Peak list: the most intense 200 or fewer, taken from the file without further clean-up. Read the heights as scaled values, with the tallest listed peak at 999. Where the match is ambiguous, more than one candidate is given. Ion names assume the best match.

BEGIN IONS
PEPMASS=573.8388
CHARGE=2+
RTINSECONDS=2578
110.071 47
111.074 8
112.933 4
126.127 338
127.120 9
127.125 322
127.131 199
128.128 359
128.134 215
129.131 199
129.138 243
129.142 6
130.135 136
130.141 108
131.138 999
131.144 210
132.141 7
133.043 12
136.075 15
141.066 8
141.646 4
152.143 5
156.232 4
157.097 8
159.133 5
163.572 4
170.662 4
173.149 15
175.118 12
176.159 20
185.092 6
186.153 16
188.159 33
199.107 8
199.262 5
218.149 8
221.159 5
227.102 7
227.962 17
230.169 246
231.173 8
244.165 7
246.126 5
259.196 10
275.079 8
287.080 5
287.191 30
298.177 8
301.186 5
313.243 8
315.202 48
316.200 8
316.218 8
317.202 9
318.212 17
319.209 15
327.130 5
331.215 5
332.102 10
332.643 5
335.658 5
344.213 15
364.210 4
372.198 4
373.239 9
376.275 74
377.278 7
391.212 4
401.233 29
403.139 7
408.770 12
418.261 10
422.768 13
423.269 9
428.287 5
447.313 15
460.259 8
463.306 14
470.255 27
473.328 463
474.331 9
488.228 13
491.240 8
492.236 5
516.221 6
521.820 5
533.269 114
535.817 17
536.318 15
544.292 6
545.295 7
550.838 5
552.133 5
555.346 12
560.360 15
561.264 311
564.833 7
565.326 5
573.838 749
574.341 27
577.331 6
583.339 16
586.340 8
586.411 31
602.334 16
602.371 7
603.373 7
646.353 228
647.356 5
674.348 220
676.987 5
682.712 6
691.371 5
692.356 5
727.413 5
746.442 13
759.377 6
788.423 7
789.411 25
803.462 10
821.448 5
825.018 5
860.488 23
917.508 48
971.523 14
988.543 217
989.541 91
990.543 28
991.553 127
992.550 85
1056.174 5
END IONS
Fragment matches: 376.275 = y1+; 473.328 = y2+; 586.411 = y3+; 746.442 = y4+; 803.462 = y5+; 860.488 = y6+; 287.191 = b1+; 344.213 = b2+; 401.233 = b3+; 561.264 = b4+; 674.348 = b5+; 259.196 = a1+; 316.218 = a2+; 373.239 = a3+; 533.269 = a4+; 646.353 = a5+; 564.833 = prec-H2O++; 565.326 = prec-NH3++; 573.838 = prec++; 275.079 = int GGC[Carbamidomethyl]; 133.043 = imm. C(cam); 230.169 = intact tag; 126.127 = tag reporter; 127.120 = tag reporter; 127.125 = tag reporter; 127.131 = tag reporter; 128.128 = tag reporter; 128.134 = tag reporter; 129.131 = tag reporter; 129.138 = tag reporter; 129.142 = tag reporter; 130.135 = tag reporter; 130.141 = tag reporter; 131.138 = tag reporter; 131.144 = tag reporter; 132.141 = tag reporter 13C; 231.173 = intact tag 13C; 377.278 = y1+ 13C; 474.331 = y2+ 13C; 574.341 = prec++ 13C; 647.356 = a5+ 13C
Match: [TMT6plex]-GGGC[Carbamidomethyl]IPK[TMT6plex], firm
Modifications: a TMT 6/10/11-plex tag on the N-terminus, carbamidomethylation on C4 and a TMT 6/10/11-plex tag on K7
Formula: C44[13C]8H89N11[15N]2O13S
Calculated monoisotopic mass: 1145.6633 Da
Error: -0.2 ppm
Share of listed intensity explained: 81%
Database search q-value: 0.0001
Organism: Drosophila melanogaster
Measured neutral mass: 1145.663 Da

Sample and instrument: The specimen is from Drosophila melanogaster. Experimental condition: material: embryos; time: 18-24 h after egg laying; extract: anti-HA immunoprecipitation; mixed conditions: BRWD3-HA IP and Oregon-R control IP, 3 replicates each. The protein sample was treated with trypsin for digestion. Which instrument and fragmentation? Orbitrap Fusion and HCD.